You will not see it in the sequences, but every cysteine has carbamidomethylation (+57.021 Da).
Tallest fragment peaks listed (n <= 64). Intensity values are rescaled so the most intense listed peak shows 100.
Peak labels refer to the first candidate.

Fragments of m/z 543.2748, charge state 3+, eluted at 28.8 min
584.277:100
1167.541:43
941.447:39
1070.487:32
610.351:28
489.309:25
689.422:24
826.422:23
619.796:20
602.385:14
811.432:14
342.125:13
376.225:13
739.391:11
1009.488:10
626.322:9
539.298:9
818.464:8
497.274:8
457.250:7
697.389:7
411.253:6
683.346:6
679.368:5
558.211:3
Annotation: 411.253 [y3 +VHR], 539.298 [y4 +Q], 610.351 [y5 +A], 739.391 [y6 +E], 826.422 [y7 +S], 941.447 [y8 +D], 1070.487 [y9 +E], 1167.541 [y10 +P], 584.277 [y10^2], 619.796 [y11^2 +A], 558.211 [internal-PEDSE]
Best candidate: IYLAPEDSEAQVHR
Match confidence: very strong
PTMs: none | Chemical formula: C71H110N20O24 | Mass error: +1.5 ppm | Share of listed intensity explained: 66% | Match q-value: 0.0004 | Measured neutral mass: 1626.803 Da | Order taken from the database: I1-L3, V12-R14
Further peaks fit a co-eluting peptide: KPPSSISNESLLASAK [z=3] - 489.309 [y5], 497.274 [b5], 689.422 [y7], 697.389 [b7], 811.432 [b8], 818.464 [y8]

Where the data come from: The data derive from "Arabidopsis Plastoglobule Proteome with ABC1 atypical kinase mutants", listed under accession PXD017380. Taxon: Arabidopsis thaliana. Recorded for this sample: strain: Col-0; time: 2.5 weeks growth; medium: soil, 16 hour photoperiod. The digest was prepared with trypsin. Instrument for these spectra: Q Exactive.